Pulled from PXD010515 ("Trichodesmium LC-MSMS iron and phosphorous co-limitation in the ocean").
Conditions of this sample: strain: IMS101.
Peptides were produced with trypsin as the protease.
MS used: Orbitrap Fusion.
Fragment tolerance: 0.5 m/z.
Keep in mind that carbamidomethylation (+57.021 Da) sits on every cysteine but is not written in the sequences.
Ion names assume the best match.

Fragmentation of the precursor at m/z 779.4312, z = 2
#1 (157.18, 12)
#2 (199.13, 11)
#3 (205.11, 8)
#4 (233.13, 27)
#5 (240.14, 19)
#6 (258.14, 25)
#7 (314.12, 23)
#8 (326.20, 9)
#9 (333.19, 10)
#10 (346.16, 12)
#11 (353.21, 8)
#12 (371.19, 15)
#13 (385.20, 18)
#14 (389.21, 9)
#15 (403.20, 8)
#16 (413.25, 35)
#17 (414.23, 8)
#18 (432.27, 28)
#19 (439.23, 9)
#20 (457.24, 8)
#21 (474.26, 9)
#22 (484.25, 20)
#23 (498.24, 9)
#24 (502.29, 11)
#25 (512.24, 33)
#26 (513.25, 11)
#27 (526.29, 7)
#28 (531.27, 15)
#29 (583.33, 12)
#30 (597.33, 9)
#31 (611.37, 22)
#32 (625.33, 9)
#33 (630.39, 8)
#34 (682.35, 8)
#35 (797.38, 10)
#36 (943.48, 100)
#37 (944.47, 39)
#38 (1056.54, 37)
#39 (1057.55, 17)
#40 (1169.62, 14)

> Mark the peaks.
333.19 [y3 +ADK] | 432.27 [y4 +V] | 531.27 [y5 +V] | 630.39 [y6 +V] | 943.48 [y9 +PTD] | 1056.54 [y10 +L] | 1169.62 [y11 +L] | 157.18 [b2 +GV] | 258.14 [b3 +T] | 389.21 [b4 +M] | 502.29 [b5 +L] | 240.14 [b3-H2O] | 371.19 [b4-H2O] | 484.25 [b5-H2O] | 597.33 [b6-H2O] | 474.26 [a5] | 944.47 [y9 isotope] | 1057.55 [y10 isotope]

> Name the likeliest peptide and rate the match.
GVTMLLPTDVVVADK
How sure: high, 99%

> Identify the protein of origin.
Phosphoglycerate kinase (pgk, Q10Z46), residues 261 to 275.

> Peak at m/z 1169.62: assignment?
At m/z 1169.62 the ion is y11, which denotes the last 11 residues (LLPTDVVVADK), charge 1+.

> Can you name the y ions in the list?
y3, y4, y5, y6, y9, y10 and y11.

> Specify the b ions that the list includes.
b2, b3, b4 and b5.